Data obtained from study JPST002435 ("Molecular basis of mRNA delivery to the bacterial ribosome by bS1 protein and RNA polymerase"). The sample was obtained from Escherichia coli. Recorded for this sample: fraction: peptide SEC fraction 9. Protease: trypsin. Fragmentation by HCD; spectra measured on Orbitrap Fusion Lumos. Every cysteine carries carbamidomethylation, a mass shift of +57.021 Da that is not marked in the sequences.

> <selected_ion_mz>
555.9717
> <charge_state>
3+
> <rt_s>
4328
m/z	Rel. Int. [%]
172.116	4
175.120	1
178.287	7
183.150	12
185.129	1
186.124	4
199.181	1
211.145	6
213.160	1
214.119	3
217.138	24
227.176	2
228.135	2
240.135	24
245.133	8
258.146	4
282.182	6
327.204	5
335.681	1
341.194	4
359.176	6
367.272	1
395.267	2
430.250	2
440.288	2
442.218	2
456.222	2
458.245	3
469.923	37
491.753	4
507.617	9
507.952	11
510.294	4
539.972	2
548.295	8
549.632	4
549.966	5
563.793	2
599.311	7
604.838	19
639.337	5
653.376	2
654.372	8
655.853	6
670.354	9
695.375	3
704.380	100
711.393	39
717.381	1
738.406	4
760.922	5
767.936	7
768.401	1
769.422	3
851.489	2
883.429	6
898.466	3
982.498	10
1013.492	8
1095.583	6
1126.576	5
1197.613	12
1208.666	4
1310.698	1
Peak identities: 175.120 is y1; 653.376 is y5; 768.401 is y6; 883.429 is y7; 442.218 is y7^2; 982.498 is y8; 491.753 is y8^2; 1095.583 is y9; 548.295 is y9^2; 1208.666 is y10; 604.838 is y10^2; 654.372 is y11^2; 711.393 is y12^2; 767.936 is y13^2; 245.133 is b2; 359.176 is b3; 458.245 is b4; 217.138 is a2; 430.250 is a4; 549.966 is parent-H2O^3; 327.204 is internal INV; 440.288 is internal INVL
Call: MINVLLVDDHELVR
Confidence: 99%
Other possibilities: none
PTMs: none | Theoretical neutral mass: 1664.8920 Da | Cleavages seen: 10 of 13 | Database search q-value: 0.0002 | Source protein: Response regulator UvrY (uvrY, P66798) | Location: 1-14 | Taxon: Escherichia coli | Observed mass: 1664.893 Da
Further peaks fit a co-eluting peptide: GSLPIALDEVITDGHK, charge 3, m/z 555.64; its peaks: 258.146 is b3; 341.194 is y3; 456.222 is y4; 670.354 is y6; 769.422 is y7; 898.466 is y8; 1013.492 is y9; 1126.576 is y10; 1197.613 is y11; 1310.698 is y12